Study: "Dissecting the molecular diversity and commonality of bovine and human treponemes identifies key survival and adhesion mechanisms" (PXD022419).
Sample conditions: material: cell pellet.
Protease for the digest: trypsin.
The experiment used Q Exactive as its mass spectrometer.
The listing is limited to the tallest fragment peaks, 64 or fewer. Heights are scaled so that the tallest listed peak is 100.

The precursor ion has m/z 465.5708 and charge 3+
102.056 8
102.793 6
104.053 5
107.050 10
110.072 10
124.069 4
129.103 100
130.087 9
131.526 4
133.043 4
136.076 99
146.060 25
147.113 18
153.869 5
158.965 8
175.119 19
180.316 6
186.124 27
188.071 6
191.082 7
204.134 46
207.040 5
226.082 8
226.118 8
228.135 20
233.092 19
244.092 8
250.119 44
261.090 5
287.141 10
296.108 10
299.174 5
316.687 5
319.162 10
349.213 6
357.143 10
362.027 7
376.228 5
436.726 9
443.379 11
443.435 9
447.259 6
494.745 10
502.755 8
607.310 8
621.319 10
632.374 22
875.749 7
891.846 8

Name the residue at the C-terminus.
Lysine, K.

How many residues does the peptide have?
It has 12 residues.

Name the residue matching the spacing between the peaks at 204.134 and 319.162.
The step is 115.028; aspartate (D) has residue mass 115.027 and matches it.

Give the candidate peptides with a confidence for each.
* NYLNEEGKKDGK: high

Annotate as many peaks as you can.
[(102.056, "Imm-E"), (129.103, "y1-H2O"), (130.087, "y1-NH3"), (136.076, "Imm-Y"), (147.113, "y1"), (186.124, "y2-H2O"), (204.134, "y2"), (250.119, "a2"), (261.090, "b2-NH3"), (316.687, "y6++"), (319.162, "y3"), (436.726, "y8-H2O++"), (447.259, "y4"), (502.755, "y9++"), (632.374, "y6")]

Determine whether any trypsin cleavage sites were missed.
It contains 2, located after K8 and K9.

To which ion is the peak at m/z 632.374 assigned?
At m/z 632.374: y6, corresponding to the last 6 residues (GKKDGK), charge 1+.

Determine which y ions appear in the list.
y1, y2, y3, y4, y6 and y9.

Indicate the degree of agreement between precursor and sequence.
The calculated m/z comes out at 465.5685, for an error of +4.9 ppm.